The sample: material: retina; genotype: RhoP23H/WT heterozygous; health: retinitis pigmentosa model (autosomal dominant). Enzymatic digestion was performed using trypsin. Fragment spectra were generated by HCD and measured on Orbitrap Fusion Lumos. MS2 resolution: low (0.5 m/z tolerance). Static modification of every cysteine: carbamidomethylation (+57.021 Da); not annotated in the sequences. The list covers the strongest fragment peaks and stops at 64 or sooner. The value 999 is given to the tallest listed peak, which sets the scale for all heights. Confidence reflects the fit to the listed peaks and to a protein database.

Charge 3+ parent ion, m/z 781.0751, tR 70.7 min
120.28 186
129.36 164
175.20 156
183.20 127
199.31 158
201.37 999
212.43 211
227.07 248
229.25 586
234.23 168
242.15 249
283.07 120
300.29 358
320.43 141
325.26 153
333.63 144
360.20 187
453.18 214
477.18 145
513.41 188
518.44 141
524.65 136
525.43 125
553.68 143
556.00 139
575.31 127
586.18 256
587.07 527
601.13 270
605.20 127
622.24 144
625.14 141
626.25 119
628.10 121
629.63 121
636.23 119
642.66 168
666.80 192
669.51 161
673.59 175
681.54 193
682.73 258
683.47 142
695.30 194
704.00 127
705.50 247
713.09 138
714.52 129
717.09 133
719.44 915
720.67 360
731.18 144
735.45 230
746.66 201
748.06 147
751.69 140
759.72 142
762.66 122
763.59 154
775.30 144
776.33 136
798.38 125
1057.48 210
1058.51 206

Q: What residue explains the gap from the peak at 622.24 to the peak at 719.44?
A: Measured gap 97.20 versus residue mass 97.05: a match to proline (P).

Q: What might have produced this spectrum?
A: LQQADIEATLSPNLQPLGNYR (confident)

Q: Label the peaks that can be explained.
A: {"y1": 175.20, "y5": 622.24, "y6": 719.44, "b2": 242.15, "b6": 669.51, "b7": 798.38, "b14^2": 748.06, "y10^2 or b11^2": 586.18, "parent-18^3": 775.30}

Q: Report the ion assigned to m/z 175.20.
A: Identity of m/z 175.20: y1 - the last residue (R), charge 1+.